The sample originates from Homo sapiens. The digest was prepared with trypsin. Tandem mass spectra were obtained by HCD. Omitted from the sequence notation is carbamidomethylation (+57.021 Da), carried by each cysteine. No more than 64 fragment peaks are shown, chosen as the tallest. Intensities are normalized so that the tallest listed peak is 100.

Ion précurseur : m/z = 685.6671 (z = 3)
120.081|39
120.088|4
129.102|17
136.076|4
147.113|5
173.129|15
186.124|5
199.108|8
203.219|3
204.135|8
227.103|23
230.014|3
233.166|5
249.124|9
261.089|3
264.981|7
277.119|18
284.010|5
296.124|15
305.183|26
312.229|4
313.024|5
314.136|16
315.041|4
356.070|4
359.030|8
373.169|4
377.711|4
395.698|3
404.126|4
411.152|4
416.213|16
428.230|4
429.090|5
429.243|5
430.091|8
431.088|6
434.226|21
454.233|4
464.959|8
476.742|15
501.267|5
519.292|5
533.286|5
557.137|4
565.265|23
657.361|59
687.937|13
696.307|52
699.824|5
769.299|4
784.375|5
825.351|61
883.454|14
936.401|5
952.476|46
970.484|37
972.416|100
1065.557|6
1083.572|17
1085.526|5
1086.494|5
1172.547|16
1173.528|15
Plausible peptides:
#1 VGKGSLDPESIFEMMETGK: 0.99
Modified residues: none; Share of listed intensity explained: 79%; Species: Homo sapiens; Observed mass: 2053.979 Da; Order not fixed by the main ion series: V1-S5, L6-D7
Explained peaks: 120.081 (immonium F), 129.102 (a2), 147.113 (y1), 186.124 (y2-H2O), 199.108 (internal PE-CO), 204.135 (y2), 227.103 (internal PE), 249.124 (internal FE-CO), 261.089 (internal EM), 277.119 (internal FE), 296.124 (internal PES-H2O), 305.183 (y3), 314.136 (internal PES), 377.711 (b8 2+), 416.213 (y4-H2O), 429.243 (b5), 434.226 (y4), 476.742 (b10-H2O 2+), 533.286 (b11-H2O 2+), 565.265 (y5), 657.361 (b7), 696.307 (y6), 699.824 (y12 2+), 825.351 (y7), 883.454 (b9), 952.476 (b10-H2O), 970.484 (b10), 972.416 (y8), 1065.557 (b11-H2O), 1083.572 (b11), 1172.547 (y10)